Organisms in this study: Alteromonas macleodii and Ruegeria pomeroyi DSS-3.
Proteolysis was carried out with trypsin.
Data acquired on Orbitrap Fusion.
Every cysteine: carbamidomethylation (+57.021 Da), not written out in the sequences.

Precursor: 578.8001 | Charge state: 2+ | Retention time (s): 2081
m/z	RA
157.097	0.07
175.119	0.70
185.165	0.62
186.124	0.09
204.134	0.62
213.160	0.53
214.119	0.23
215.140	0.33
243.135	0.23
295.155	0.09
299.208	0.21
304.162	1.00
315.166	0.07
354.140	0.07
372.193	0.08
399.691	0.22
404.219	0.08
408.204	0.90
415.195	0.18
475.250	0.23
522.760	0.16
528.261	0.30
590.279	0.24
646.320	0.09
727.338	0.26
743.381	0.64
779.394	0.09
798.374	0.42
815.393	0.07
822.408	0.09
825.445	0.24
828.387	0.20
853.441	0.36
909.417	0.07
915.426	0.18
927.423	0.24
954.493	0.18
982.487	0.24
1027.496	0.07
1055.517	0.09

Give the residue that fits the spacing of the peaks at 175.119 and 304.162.
Subtraction gives 129.043, which matches the residue mass of glutamate (E) (129.043).

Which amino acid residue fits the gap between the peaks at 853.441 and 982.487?
The gap equals 129.046 and corresponds to glutamate (E), which has a residue mass of 129.043.

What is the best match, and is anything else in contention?
IVEPEREER
Reliability: 98%

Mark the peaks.
304.162: y2; 408.204: y6(2+); 175.119: y1; 185.165: a2; 213.160: b2; 798.374: y6-17; 853.441: b7; 825.445: a7; 982.487: b8; 927.423: y7-17; 399.691: y6-17(2+); 954.493: a8; 415.195: y3-18; 295.155: y4(2+); 815.393: y6

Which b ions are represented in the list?
b2, b7 and b8.

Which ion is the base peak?
m/z 304.162 = y2; the last 2 residues (ER), charge 1+.

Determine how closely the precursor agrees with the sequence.
Expected m/z 578.8015; deviation -2.4 ppm.

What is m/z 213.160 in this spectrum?
The m/z 213.160 peak is b2, meaning the first 2 residues (IV), charge 1+.